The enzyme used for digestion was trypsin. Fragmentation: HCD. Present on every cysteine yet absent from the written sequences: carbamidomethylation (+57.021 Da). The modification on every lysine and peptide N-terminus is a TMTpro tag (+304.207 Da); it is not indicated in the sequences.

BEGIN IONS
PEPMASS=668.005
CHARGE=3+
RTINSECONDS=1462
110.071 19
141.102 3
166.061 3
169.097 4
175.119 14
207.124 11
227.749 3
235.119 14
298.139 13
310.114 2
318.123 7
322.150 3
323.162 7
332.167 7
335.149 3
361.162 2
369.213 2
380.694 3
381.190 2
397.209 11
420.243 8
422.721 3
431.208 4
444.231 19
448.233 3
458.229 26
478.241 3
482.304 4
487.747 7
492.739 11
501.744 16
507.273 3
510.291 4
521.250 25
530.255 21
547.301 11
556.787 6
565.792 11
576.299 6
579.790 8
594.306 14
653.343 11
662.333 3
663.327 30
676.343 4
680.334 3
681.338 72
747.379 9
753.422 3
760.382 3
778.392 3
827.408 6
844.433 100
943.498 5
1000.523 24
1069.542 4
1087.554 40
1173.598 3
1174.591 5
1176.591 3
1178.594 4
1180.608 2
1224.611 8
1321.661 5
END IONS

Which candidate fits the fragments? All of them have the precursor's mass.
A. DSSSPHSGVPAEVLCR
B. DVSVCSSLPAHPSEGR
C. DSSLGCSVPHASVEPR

DSSSPHSGVPAEVLCR (A). A count of matched b and y ions gives 22 for A, 2 for B and 4 for C.

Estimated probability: 99%
Annotated peaks: immonium H (110.07), int PA-28 (141.10), int PA (169.10), y1 (175.12), int PH-28 (207.12), int PH (235.12), int PAE (298.14), y2-17 (318.12), int SPH (322.15), y2 (335.15), int HSGV (381.19), int VPAE (397.21), b1 (420.24), y7^2+ (422.72), y3-17 (431.21), y3 (448.23), b6^2+ (458.23), int PHSGV (478.24), b7-18^2+ (492.74), b7^2+ (501.74), b2 (507.27), int PAEVL (510.29), b8-18^2+ (521.25), b8^2+ (530.26), y4 (547.30), b3-18 (576.30), b9^2+ (579.79), b3 (594.31), a4 (653.34), prec-17^3+ (662.33), b4-18 (663.33), y5 (676.34), b4 (681.34), y6 (747.38), b5-18 (760.38), b5 (778.39), y7-17 (827.41), y7 (844.43), y8 (943.50), y9 (1000.52), y10-18 (1069.54), y10 (1087.55), y11 (1224.61), y12 (1321.66)